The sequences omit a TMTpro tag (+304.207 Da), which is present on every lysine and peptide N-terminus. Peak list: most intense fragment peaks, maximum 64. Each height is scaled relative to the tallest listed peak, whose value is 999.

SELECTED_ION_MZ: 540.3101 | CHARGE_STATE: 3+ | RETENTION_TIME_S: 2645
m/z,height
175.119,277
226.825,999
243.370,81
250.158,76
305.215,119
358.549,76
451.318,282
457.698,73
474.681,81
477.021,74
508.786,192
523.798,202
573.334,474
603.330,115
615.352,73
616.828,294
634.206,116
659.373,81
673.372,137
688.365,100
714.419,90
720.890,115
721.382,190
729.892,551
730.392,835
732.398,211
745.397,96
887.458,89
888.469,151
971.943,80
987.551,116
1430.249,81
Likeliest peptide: GNRVTVDGEIVR
Confidence in the match: 99%
Alternatives: n/a
Intensity explained: 31% | Cleavages seen: 7 of 11 | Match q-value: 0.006 | Residues whose order the peaks leave open: G1-R3, T5-V6, G8-E9
Peak assignments:
175.119 → y1
305.215 → tag ion
523.798 → b7^2
573.334 → y5
615.352 → b3-NH3
616.828 → b9^2
673.372 → b10^2
688.365 → y6
714.419 → b4-NH3
888.469 → y8
987.551 → y9

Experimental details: The protein sample was treated with trypsin for digestion. Instrument: Orbitrap Fusion Lumos.